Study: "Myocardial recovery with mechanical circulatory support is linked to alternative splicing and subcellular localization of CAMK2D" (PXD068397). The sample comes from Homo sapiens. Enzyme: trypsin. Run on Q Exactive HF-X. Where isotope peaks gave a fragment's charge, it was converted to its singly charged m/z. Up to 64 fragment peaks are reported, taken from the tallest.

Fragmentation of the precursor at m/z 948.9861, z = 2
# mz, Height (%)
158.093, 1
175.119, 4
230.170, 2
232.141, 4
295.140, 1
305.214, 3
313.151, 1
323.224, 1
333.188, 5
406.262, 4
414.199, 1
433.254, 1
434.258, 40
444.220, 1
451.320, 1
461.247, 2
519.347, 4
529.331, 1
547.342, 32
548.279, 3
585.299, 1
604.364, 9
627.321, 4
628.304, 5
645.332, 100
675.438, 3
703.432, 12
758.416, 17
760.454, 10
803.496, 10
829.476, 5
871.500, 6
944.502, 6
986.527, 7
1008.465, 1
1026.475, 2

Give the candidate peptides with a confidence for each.
(+304.21)-EIGVGC(+47.98)DLLPSQTGR
Estimated confidence: 0.90

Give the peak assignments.
158.093 → y1-NH3
175.119 → y1
232.141 → y2
295.140 → PSQ-H2O internal
305.214 → tag ion
313.151 → PSQ internal
333.188 → y3
406.262 → a1
414.199 → PSQT internal
434.258 → b1
444.220 → y4-NH3
461.247 → y4
519.347 → a2
529.331 → b2-H2O
547.342 → b2
548.279 → y5
604.364 → b3
627.321 → y6-H2O
628.304 → y6-NH3
645.332 → y6
675.438 → a4
703.432 → b4
758.416 → y7
760.454 → b5
871.500 → y8
986.527 → y9
1008.465 → b7-H2O
1026.475 → b7

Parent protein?
Myocardial zonula adherens protein (MYZAP, P0CAP1), residues 425 to 439.

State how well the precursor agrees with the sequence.
Since the calculated m/z is 948.9864, the error works out to -0.4 ppm.

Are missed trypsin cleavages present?
No.

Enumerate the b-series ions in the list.
b1, b2, b3, b4, b5 and b7.